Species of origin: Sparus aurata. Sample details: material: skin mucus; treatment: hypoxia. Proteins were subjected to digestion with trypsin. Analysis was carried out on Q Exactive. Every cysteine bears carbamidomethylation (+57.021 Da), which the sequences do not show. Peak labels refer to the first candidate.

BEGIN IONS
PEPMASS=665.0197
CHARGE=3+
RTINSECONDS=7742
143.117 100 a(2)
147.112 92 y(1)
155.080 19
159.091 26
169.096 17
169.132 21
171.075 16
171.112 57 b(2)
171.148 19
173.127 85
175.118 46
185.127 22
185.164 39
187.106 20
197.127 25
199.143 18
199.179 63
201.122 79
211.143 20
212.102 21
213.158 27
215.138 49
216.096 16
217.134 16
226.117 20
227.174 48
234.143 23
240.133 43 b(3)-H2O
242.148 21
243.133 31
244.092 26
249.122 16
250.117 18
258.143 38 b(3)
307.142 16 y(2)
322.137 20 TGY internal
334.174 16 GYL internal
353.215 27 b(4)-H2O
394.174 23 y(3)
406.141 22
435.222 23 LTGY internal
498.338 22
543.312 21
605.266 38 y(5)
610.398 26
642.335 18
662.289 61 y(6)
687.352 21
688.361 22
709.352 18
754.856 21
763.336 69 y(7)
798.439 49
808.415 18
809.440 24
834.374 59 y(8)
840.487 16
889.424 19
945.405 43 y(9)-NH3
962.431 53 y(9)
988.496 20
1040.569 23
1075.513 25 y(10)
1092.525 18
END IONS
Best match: AVSILTGYLIQATGPNSCK (confidence 99%)
Mass error: +1.1 ppm; Matched intensity: 39%; Taxon: Sparus aurata; Precursor neutral mass: 1992.037 Da; Residues the ladder does not order: A1-V2, I4-L9, P15-N16